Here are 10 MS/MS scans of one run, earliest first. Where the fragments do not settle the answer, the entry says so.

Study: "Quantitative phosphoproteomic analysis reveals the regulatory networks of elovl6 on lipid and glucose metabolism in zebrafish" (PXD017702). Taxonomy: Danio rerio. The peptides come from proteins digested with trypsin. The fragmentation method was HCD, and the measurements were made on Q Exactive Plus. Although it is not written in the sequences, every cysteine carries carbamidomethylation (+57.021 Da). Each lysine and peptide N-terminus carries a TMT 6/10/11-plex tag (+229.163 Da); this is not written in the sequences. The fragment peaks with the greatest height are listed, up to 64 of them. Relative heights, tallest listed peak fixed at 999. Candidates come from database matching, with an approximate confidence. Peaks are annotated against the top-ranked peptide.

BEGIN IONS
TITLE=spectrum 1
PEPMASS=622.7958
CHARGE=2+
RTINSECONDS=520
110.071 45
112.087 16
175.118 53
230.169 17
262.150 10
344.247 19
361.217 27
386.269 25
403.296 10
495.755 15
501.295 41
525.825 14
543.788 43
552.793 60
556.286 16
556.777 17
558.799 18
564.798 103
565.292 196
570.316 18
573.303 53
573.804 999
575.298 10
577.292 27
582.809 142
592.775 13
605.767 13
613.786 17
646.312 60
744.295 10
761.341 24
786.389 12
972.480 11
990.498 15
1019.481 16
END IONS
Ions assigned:
mz,ion
175.118,y_1+ +R
262.150,y_2+ +S
361.217,y_3+ +V
577.292,y_5+ +SE
744.295,y_6+ +S(+79.97)
386.269,b_1+ +R
501.295,b_2+ +D
646.312,y_6-H3PO4+
761.341,y_7-H3PO4+
570.316,b_3-H3PO4+
786.389,b_5-H3PO4+
573.804,prec-H3PO4++
613.786,prec-H2O++
112.087,R-NH3 immonium
230.169,intact tag
Putative peptide: RDS(+79.97)SEVSR
Probability: 95%
Monoisotopic mass: 1243.5761 Da | Intensity explained: 62% | Bonds covered: 6 of 7 | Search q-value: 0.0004 | Neutral mass: 1243.577 Da | Stretches of unproven order: S4-E5

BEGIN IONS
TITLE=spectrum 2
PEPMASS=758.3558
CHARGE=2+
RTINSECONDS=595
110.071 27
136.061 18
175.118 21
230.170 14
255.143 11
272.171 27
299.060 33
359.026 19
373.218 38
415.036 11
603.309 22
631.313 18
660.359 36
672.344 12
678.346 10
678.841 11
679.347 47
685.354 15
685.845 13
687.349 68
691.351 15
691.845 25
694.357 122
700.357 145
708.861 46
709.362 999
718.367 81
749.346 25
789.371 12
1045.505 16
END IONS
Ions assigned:
mz,ion
175.118,y_1+ +R
272.171,y_2+ +P
373.218,y_3+ +T
603.309,y_5+ +TE
789.371,y_7+ +GE
255.143,y_2-NH3+
1045.505,b_8-H3PO4+
709.362,prec-H3PO4++
749.346,prec-H2O++
230.170,intact tag
Putative peptide: S(+79.97)SSRGETETPR
Probability: 50%
Alternatives: SS(+79.97)SRGETETPR, 25%; SSS(+79.97)RGETETPR, 20%
Localization is not certain.
Neutral mass: 1514.697 Da

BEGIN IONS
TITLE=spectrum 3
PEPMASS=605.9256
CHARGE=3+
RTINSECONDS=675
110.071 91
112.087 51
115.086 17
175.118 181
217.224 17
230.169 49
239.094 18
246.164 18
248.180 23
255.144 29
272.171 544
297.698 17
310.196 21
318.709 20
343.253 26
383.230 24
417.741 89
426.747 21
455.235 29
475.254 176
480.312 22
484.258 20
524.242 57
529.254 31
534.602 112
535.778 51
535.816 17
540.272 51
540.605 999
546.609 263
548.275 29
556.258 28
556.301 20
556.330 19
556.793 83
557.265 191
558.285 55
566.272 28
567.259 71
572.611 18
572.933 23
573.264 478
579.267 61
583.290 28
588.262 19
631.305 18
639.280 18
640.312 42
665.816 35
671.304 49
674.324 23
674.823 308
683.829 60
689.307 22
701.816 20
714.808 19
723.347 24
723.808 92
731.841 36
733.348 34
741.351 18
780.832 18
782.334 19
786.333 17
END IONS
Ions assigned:
mz,ion
175.118,y_1+ +R
272.171,y_2+ +P
343.253,b_1+ +I
480.312,b_2+ +H
318.709,b_3++ +R
383.230,b_4++ +E
524.242,b_6++ +S(+79.97)D
689.307,b_9++ +SEN
255.144,y_2-NH3+
455.235,y_4-H3PO4+
671.304,y_6-H3PO4+
786.333,y_7-H3PO4+
310.196,b_3-NH3++
417.741,b_5-H3PO4++
475.254,b_6-H3PO4++
583.290,b_8-H3PO4++
640.312,b_9-H3PO4++
723.808,b_10-H3PO4++
573.264,prec-H3PO4+++
110.071,H immonium
112.087,R-NH3 immonium
230.169,intact tag
Putative peptide: IHRES(+79.97)DSENS(+79.97)PR
Probability: 99%
Monoisotopic mass: 1814.7553 Da | Intensity explained: 42% | Bonds covered: 8 of 11 | Neutral mass: 1814.755 Da | Stretches of unproven order: S5-D6, S7-N9

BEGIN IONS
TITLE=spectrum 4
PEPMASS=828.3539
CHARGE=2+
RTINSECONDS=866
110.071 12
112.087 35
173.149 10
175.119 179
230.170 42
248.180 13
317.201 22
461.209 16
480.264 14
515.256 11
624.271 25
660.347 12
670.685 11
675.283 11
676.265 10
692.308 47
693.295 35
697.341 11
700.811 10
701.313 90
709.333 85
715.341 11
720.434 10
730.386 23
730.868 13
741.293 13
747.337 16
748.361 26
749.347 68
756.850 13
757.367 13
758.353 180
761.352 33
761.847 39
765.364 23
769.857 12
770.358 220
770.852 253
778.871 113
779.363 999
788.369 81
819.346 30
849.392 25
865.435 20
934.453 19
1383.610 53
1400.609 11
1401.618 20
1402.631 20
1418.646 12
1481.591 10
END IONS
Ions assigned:
mz,ion
175.119,y_1+ +R
461.209,y_5+
624.271,y_6+ +Y
317.201,b_1+ +S
480.264,b_2+ +Y
709.333,b_5+ +GGD
865.435,b_6+ +R
1481.591,b_12+
741.293,b_12++
693.295,y_7-H3PO4+
849.392,y_8-H3PO4+
934.453,b_7-H3PO4+
1383.610,b_12-H3PO4+
692.308,b_12-H3PO4++
779.363,prec-H3PO4++
819.346,prec-H2O++
112.087,R-NH3 immonium
230.170,intact tag
Putative peptide: SYGGDRS(+79.97)YGGGDR
Probability: 99%
Monoisotopic mass: 1654.6940 Da | Intensity explained: 54% | Bonds covered: 7 of 12 | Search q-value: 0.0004 | Neutral mass: 1654.693 Da | Stretches of unproven order: G3-D5, G9-D12

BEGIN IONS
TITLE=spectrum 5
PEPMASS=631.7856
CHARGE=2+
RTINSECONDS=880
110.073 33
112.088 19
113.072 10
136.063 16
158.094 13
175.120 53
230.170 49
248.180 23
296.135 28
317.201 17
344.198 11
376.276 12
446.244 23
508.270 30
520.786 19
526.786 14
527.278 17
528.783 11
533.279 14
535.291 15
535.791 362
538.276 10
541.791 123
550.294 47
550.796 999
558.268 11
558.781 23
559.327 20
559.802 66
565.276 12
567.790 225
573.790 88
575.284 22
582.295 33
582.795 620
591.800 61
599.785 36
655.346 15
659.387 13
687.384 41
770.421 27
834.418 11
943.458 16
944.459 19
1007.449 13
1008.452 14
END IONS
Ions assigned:
mz,ion
175.120,y_1+ +R
317.201,b_1+ +S
446.244,b_2+ +E
559.327,b_3+ +L
687.384,b_4+ +Q
834.418,b_5+ +M(+15.99)
158.094,y_1-NH3+
770.421,b_5-CH4SO+
659.387,a_4+
582.795,prec-H3PO4++
599.785,prec-CH4SO++
112.088,R-NH3 immonium
230.170,intact tag
Putative peptide: SELQM(+15.99)SS(+79.97)R
Probability: 50%
Alternatives: SELQM(+15.99)S(+79.97)SR, 45%
Localization is not certain.
Neutral mass: 1261.557 Da

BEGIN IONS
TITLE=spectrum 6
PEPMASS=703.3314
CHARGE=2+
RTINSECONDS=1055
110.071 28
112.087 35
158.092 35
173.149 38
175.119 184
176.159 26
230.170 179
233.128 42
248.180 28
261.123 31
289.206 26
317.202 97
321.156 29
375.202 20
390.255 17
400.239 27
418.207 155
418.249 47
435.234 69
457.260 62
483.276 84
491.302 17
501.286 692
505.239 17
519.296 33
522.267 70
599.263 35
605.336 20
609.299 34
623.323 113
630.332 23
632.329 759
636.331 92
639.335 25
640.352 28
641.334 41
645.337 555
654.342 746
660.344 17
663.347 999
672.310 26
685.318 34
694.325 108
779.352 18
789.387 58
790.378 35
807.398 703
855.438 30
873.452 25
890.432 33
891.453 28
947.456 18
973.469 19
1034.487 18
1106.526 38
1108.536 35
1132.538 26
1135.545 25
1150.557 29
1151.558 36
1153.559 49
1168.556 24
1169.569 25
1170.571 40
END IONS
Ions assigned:
mz,ion
175.119,y_1+ +R
435.234,y_3+ +PY
522.267,y_4+ +S
609.299,y_5+ +S
807.398,y_7+ +PT
317.202,b_1+ +S
418.249,b_2+ +T
599.263,b_3+ +T(+79.97)
158.092,y_1-NH3+
321.156,y_2-NH3+
418.207,y_3-NH3+
505.239,y_4-NH3+
789.387,y_7-H2O+
790.378,y_7-NH3+
890.432,y_8-H3PO4+
400.239,b_2-H2O+
501.286,b_3-H3PO4+
779.352,b_5-H2O+
873.452,b_7-H3PO4+
289.206,a_1+
390.255,a_2+
654.342,prec-H3PO4++
694.325,prec-H2O++
233.128,int. PY-CO
261.123,int. PY
112.087,R-NH3 immonium
230.170,intact tag
Putative peptide: STT(+79.97)PTSSPYR
Probability: 99%
Monoisotopic mass: 1404.6489 Da | Intensity explained: 50% | Bonds covered: 7 of 9 | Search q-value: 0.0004 | Neutral mass: 1404.648 Da | Stretches of unproven order: P4-T5, P8-Y9

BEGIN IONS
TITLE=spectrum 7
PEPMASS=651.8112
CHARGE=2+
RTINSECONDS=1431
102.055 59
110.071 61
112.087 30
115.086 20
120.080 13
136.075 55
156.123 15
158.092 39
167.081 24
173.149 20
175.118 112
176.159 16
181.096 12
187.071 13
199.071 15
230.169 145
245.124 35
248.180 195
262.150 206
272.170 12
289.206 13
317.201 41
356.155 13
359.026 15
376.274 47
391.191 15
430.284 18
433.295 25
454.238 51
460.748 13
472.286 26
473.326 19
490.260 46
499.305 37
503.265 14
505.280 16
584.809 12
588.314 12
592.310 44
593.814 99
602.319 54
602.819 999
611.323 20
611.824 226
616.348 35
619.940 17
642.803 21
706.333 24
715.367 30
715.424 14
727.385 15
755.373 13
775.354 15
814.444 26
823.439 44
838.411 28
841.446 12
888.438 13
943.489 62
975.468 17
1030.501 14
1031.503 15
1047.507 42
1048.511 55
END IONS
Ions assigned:
mz,ion
175.118,y_1+ +R
262.150,y_2+ +S
391.191,y_3+ +E
490.260,y_4+ +V
706.333,y_6+ +SE
317.201,b_1+ +S
430.284,b_2+ +L
158.092,y_1-NH3+
245.124,y_2-NH3+
775.354,y_7-H3PO4+
888.438,y_8-H3PO4+
499.305,b_3-H3PO4+
814.444,b_6-H3PO4+
943.489,b_7-H3PO4+
289.206,a_1+
602.819,prec-H3PO4++
642.803,prec-H2O++
102.055,E immonium
112.087,R-NH3 immonium
230.169,intact tag
Putative peptide: SLS(+79.97)SEVESR
Probability: 98%
Monoisotopic mass: 1301.6067 Da | Intensity explained: 56% | Bonds covered: 7 of 8 | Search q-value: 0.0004 | Neutral mass: 1301.608 Da | Stretches of unproven order: S4-E5

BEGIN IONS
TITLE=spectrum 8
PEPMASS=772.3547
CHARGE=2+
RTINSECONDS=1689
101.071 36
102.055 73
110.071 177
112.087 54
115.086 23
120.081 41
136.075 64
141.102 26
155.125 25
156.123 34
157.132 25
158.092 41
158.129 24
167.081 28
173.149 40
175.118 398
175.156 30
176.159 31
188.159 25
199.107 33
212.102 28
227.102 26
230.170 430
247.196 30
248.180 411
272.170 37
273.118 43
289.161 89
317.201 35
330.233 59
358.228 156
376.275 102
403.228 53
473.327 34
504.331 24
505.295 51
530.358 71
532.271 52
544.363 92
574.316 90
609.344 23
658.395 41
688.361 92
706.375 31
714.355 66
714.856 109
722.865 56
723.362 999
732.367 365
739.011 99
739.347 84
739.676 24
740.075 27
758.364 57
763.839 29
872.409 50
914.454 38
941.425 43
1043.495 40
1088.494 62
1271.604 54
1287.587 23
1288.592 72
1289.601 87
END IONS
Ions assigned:
mz,ion
175.118,y_1+ +R
403.228,y_3+ +ID
532.271,y_4+ +E
758.364,y_6+ +PE
872.409,y_7+ +N
358.228,b_1+ +Q
505.295,b_2+ +F
158.092,y_1-NH3+
273.118,y_2-NH3+
941.425,y_8-H3PO4+
1088.494,y_9-H3PO4+
574.316,b_3-H3PO4+
688.361,b_4-H3PO4+
914.454,b_6-H3PO4+
1043.495,b_7-H3PO4+
1271.604,b_9-H3PO4+
330.233,a_1+
723.362,prec-H3PO4++
763.839,prec-NH3++
199.107,int. PE-CO
212.102,int. NP
227.102,int. PE
101.071,Q immonium
102.055,E immonium
112.087,R-NH3 immonium
120.081,F immonium
230.170,intact tag
Putative peptide: QFS(+79.97)NPEEIDR
Probability: 99%
Monoisotopic mass: 1542.6918 Da | Intensity explained: 55% | Bonds covered: 7 of 9 | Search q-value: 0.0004 | Neutral mass: 1542.695 Da | Stretches of unproven order: P5-E6, I8-D9

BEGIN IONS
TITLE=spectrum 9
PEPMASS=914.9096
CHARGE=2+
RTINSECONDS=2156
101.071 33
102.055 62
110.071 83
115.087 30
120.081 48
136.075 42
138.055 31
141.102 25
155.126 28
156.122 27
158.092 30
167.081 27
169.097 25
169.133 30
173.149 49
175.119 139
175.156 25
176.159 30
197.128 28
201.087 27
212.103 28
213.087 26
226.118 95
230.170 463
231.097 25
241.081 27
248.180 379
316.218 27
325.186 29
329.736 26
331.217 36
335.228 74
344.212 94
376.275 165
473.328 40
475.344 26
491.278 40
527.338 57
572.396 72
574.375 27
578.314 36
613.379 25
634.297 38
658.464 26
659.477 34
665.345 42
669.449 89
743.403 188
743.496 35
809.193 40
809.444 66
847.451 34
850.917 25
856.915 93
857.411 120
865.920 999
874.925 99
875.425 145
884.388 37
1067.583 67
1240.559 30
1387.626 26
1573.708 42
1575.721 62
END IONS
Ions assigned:
mz,ion
175.119,y_1+ +R
634.297,y_6+
884.388,y_8+ +YS
344.212,b_1+ +N
491.278,b_2+ +F
578.314,b_3+ +S
665.345,b_4+ +S
158.092,y_1-NH3+
1240.559,y_12-H3PO4+
1387.626,y_13-H3PO4+
847.451,b_6-H3PO4+
316.218,a_1+
865.920,prec-H3PO4++
120.081,F immonium
136.075,Y immonium
230.170,intact tag
Putative peptide: NFSSLS(+79.97)YSGPSMSR
Probability: 95%
Monoisotopic mass: 1827.8066 Da | Intensity explained: 43% | Bonds covered: 7 of 13 | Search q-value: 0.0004 | Neutral mass: 1827.805 Da | Stretches of unproven order: L5-S6, Y7-S8, G9-S13

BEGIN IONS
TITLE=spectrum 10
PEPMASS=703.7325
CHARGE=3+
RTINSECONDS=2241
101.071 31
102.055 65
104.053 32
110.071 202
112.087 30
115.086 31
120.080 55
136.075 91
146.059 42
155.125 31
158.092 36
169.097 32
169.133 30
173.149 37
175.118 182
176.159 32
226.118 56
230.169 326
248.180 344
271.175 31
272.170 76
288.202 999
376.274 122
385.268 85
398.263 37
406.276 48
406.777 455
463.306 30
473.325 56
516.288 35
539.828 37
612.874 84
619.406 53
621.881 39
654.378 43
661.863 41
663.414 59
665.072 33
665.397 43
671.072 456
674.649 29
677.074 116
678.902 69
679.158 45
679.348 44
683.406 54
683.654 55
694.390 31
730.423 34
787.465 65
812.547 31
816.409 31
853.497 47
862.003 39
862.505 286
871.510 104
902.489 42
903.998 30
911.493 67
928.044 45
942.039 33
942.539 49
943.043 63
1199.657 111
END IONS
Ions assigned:
mz,ion
175.118,y_1+ +R
288.202,y_2+ +I
787.465,y_7+
902.489,y_8+ +D
1199.657,y_11+ +PVT
661.863,b_7++
911.493,b_12++
158.092,y_1-NH3+
271.175,y_2-NH3+
812.547,b_3-H3PO4+
406.777,b_3-H3PO4++
612.874,b_7-H3PO4++
862.505,b_12-H3PO4++
671.072,prec-H3PO4+++
112.087,R-NH3 immonium
230.169,intact tag
Putative peptide: RKS(+79.97)PVTDLLSADIR
Probability: 90%
Monoisotopic mass: 2108.1760 Da | Intensity explained: 53% | Bonds covered: 5 of 13 | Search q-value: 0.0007 | Neutral mass: 2108.176 Da | Stretches of unproven order: R1-S3, P4-T6, L8-D12